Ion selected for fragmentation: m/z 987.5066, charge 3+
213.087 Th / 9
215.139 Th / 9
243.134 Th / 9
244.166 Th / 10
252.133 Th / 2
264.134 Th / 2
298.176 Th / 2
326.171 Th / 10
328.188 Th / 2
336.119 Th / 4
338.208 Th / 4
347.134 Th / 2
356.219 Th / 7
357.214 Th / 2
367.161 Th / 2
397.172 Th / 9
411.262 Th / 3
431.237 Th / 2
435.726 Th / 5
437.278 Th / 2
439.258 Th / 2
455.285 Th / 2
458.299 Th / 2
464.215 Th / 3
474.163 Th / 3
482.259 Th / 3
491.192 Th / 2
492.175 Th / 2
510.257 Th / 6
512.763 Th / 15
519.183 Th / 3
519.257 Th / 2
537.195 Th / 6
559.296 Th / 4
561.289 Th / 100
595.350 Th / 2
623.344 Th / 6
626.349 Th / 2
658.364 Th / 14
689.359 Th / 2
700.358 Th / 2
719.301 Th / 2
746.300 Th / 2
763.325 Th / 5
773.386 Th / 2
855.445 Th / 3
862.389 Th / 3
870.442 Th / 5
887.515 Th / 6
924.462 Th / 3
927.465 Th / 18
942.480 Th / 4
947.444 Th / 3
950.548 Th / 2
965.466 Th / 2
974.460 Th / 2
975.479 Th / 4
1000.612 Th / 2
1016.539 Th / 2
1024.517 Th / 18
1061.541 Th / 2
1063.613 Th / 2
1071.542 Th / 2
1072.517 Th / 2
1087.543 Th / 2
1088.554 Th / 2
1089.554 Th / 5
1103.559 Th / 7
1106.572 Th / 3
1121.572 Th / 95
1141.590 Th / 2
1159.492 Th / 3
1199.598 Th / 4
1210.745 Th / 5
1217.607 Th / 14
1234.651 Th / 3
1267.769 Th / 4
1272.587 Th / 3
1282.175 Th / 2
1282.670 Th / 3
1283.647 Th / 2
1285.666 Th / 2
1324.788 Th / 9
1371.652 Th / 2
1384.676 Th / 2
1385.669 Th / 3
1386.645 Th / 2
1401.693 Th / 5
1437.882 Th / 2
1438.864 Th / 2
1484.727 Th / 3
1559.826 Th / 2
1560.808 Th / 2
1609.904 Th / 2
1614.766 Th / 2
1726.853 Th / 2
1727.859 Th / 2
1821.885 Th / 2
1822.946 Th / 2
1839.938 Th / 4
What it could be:
#1 EILVDEKDFQPSPDLIPPGPDVQQQR, 99%
Calculated monoisotopic mass: 2959.4927 Da; Bond coverage: 16 of 25; Order not fixed by the main ion series: E1-I2, D5-D8, P11-S12, P13-L15, Q24-R26
Annotation: 431.237 (y3); 559.296 (y4); 658.364 (y5); 773.386 (y6); 870.442 (y7); 435.726 (y7^2+); 927.465 (y8); 1024.517 (y9); 512.763 (y9^2+); 1121.572 (y10); 561.289 (y10^2+); 1234.651 (y11); 1559.826 (y14); 243.134 (b2); 356.219 (b3); 455.285 (b4); 942.480 (b8); 1089.554 (b9); 1217.607 (b10); 1401.693 (b12); 1726.853 (b15); 1839.938 (b16); 1103.559 (y10-H2O); 338.208 (b3-H2O); 437.278 (b4-H2O); 924.462 (b8-H2O); 1071.542 (b9-H2O); 1072.517 (b9-NH3); 1199.598 (b10-H2O); 1384.676 (b12-NH3); 215.139 (a2); 213.087 (PD internal); 252.133 (PPG internal); 326.171 (PDL internal); 328.188 (LVD internal); 367.161 (PGPD internal); 397.172 (PSPD internal); 439.258 (PDLI internal); 464.215 (PPGPD internal); 510.257 (PSPDL internal); 519.257 (KDFQ internal); 623.344 (PSPDLI internal); 1385.669 (b12-NH3 isotope); 1727.859 (b15 isotope)

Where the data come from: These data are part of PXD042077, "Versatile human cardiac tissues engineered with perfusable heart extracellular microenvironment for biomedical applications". The biological source of the sample is Sus scrofa domesticus. Sample conditions: material: decellularized heart extracellular matrix hydrogel. Digestion was done with trypsin. Setup: Q Exactive HF, HCD.